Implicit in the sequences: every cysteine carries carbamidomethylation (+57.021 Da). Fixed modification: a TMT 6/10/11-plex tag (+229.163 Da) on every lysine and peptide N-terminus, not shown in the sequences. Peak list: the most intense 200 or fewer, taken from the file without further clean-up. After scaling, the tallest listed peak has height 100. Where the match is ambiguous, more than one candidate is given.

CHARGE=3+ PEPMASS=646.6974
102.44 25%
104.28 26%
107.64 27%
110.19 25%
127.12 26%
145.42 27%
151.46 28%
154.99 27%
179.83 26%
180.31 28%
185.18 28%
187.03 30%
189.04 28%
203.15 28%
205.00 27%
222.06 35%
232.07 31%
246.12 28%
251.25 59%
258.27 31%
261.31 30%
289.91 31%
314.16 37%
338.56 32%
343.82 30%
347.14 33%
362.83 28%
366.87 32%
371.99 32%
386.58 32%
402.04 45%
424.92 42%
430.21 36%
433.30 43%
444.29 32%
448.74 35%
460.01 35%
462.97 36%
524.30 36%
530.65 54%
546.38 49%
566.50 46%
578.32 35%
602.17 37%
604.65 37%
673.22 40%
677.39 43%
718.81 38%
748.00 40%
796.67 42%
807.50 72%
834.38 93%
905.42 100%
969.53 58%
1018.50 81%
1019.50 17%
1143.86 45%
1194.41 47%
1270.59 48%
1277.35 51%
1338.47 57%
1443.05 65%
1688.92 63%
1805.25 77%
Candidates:
1) SCELDALINFLGK - 99%
PTMs: only the fixed ones
Intensity explained: 19%
Bond coverage: 6 of 12
From protein: Protein transport protein SEC24 (MGAL_10B011576, A0A8B6CK18)
Protein positions: 906-918
Order taken from the database: S1-D5, N9-F10, G12-K13
Annotated peaks: 433.30: y2; 546.38: y3; 807.50: y5; 834.38: b5; 905.42: b6; 1018.50: b7; 127.12: reporter; 1019.50: b7 M+1

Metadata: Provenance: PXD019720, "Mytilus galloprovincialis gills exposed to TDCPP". Sample: Mytilus galloprovincialis. The sample: run type: fraction series; material: gills; mixed conditions: control, solvent control (acetone) and TDCPP 10 µg/L at 7 and 28 days; extract: high pH reversed-phase peptide fraction; fraction: fraction 7. Proteins were digested with trypsin. Data were collected on LTQ Orbitrap Elite.